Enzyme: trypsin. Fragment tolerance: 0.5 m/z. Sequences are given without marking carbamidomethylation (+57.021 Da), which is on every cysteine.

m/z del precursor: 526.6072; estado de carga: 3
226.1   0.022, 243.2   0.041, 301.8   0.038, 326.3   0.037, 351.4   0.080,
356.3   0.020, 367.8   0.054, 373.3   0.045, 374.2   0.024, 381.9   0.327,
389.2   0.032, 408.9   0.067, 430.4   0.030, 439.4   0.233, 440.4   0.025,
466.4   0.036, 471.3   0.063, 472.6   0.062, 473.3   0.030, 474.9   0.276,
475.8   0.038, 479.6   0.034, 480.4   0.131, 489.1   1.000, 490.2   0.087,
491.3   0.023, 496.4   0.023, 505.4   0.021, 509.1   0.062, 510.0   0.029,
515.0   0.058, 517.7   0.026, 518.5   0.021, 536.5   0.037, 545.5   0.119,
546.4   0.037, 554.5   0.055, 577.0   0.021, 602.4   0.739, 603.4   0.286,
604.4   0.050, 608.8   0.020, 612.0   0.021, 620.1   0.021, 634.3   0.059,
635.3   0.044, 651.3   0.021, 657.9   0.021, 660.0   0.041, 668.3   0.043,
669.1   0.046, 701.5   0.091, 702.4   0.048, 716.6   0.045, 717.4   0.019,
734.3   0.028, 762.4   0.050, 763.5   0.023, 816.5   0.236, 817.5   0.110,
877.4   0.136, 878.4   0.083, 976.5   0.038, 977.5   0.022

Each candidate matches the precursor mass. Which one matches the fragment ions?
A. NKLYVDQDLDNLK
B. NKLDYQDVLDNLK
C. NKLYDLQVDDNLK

B, which is NKLDYQDVLDNLK.

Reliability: 0.99
Annotated peaks: 226.1 (b2-NH3); 351.4 (y6²⁺); 381.9 (b6²⁺); 408.9 (y7²⁺); 439.4 (b7²⁺); 489.1 (b8²⁺); 545.5 (b9²⁺ or y9-H2O²⁺); 554.5 (y9²⁺); 602.4 (y5); 603.4 (y5 isotope); 612.0 (y10²⁺); 634.3 (b5); 701.5 (y6); 702.4 (y6 isotope); 762.4 (b6); 763.5 (b6 isotope); 816.5 (y7); 817.5 (y7 isotope); 877.4 (b7); 878.4 (b7 isotope); 976.5 (b8); 977.5 (b8 isotope)